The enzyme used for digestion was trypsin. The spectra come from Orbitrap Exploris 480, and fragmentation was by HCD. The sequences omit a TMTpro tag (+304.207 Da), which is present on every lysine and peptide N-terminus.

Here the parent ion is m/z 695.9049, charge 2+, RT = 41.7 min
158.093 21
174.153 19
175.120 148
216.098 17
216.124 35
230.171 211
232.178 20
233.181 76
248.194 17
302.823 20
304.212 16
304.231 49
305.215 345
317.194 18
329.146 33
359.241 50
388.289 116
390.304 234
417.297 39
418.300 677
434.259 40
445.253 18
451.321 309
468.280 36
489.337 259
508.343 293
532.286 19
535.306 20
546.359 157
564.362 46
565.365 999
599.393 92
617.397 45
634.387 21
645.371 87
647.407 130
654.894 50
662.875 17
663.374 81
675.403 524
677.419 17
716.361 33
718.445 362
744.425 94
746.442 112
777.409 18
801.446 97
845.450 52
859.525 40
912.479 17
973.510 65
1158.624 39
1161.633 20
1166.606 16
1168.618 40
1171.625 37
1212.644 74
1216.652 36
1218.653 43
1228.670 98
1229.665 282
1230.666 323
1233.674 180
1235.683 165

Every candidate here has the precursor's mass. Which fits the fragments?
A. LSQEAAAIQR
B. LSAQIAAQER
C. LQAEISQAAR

Candidate C.

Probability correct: 0.99
Fragment matches:
- y1-NH3, 158.093
- y1, 175.120
- tag ion, 305.215
- y3, 317.194
- int(QAE), 329.146
- a1, 390.304
- b1, 418.300
- y4, 445.253
- y5, 532.286
- b2, 546.359
- b3, 617.397
- y6, 645.371
- a4, 718.445
- b4, 746.442
- y8, 845.450
- b5, 859.525
- y9, 973.510